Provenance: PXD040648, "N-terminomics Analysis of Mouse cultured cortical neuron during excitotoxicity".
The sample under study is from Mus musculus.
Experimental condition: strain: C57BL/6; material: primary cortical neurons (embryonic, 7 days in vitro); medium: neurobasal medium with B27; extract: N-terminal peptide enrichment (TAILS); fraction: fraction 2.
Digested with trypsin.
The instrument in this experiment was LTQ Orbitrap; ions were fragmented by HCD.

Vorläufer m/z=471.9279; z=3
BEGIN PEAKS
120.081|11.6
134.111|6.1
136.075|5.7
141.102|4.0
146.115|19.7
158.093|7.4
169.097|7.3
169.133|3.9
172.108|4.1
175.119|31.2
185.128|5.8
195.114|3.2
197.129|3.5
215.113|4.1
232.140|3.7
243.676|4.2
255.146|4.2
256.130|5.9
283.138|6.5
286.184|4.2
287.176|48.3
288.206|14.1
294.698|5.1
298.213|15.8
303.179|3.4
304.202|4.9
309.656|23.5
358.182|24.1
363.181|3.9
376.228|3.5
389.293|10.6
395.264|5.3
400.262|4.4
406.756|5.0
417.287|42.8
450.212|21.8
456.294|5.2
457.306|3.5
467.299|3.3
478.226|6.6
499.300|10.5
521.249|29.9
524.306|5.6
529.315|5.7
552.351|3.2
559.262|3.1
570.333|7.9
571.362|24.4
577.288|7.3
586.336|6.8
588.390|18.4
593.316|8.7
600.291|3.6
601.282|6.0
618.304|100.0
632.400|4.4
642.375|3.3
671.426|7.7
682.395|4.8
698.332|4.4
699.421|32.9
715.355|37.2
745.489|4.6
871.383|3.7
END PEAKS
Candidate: FK[Dimethyl]LPGQPPASMGR (confidence 90%)
Modifications: dimethylation on K2 | Molecular formula: C64H104N18O16S | Precursor mass error: +1.4 ppm | Matched intensity: 69% | Protein's organism: Mus musculus | Observed mass: 1412.762 Da | Residues whose order the peaks leave open: F1-K2, P4-G5
Matched peaks:
120.081: immonium F
141.102: internal PA-CO
158.093: y1-NH3
169.097: internal PA
175.119: y1
195.114: internal PP
215.113: y2-NH3
232.140: y2
256.130: internal PAS
286.184: b5²⁺
287.176: b2-NH3
304.202: b2
309.656: y6²⁺
358.182: y7²⁺
363.181: y3
389.293: a3
400.262: b3-NH3
417.287: b3
450.212: y4
521.249: y5
571.362: b5
600.291: y6-H2O
601.282: y6-NH3
618.304: y6
671.426: a6
682.395: b6-NH3
698.332: y7-NH3
699.421: b6
715.355: y7